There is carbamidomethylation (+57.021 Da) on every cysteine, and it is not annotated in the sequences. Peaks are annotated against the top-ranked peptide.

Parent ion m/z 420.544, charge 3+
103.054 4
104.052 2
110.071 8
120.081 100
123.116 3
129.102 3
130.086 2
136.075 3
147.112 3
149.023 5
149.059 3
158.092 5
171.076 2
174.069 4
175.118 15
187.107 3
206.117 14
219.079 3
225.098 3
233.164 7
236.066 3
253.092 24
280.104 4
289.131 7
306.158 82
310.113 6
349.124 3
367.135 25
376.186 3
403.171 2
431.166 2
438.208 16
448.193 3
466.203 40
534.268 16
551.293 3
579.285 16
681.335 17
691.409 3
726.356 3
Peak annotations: M immonium (104.05) | H immonium (110.07) | F immonium (120.08) | y1-17 (158.09) | y1 (175.12) | a2 (225.10) | b2 (253.09) | y2-17 (289.13) | y2 (306.16) | b3 (310.11) | b4-18 (349.12) | b4 (367.14) | int. FLD (376.19) | y3-18 (403.17) | a5 (438.21) | b5-18 (448.19) | b5 (466.20) | y4 (534.27) | a6 (551.29) | b6 (579.29) | y5 (681.34) | b7 (726.36)
Peptide candidates:
* DHGGVIFLDMR (confidence 99%)
Modifications: none | Calculated mass: 1258.6128 Da | Matched intensity: 85% | Neutral mass: 1258.610 Da

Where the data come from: Cleavage enzyme: trypsin. Instrument = Q Exactive. The software merged each recognised isotope cluster into one peak at charge 1.